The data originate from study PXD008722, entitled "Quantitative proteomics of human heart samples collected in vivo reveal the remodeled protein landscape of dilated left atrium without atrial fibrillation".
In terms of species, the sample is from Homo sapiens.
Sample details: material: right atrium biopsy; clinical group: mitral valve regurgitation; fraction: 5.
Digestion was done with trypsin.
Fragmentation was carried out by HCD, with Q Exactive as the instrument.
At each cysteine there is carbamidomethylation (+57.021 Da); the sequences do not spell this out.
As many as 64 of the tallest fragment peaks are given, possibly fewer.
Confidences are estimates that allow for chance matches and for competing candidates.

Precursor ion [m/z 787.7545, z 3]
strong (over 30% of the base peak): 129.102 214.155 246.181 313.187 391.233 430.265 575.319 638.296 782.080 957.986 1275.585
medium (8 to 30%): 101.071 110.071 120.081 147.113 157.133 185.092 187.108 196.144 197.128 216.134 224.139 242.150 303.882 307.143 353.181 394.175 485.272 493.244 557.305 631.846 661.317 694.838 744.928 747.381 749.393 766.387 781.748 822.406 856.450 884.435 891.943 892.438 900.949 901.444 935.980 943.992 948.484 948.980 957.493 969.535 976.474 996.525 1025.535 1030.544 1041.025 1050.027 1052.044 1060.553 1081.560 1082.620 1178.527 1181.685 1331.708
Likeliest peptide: QLQTFFHKHLGGHEGTIPSKV (confidence 0.90)
Molecular formula: C108H165N31O29
Calculated mass: 2360.2389 Da
Precursor error: +1.2 ppm
Explained intensity: 42%
Bonds covered: 6 of 20
Precursor neutral mass: 2360.242 Da
Peak annotations: 246.181 y2 +KV, 430.265 y4 +PS, 1081.560 y11, 1331.708 y13 +HL, 996.525 y18^2+, 1060.553 y19^2+ +Q, 242.150 b2 +QL, 1030.544 b8, 1052.044 y19-17^2+, 224.139 b2-18, 353.181 b3-17, 747.381 b6-18, 884.435 b7-18, 631.846 b10-18^2+, 822.406 b14-17^2+, 900.949 b16-18^2+, 901.444 b16-17^2+, 957.493 b17-18^2+, 957.986 b17-17^2+, 1050.027 b19-17^2+, 101.071 a1, 214.155 a2, 781.748 p-18^3+, 782.080 p-17^3+, 313.187 internal PSK, 110.071 H immonium, 120.081 F immonium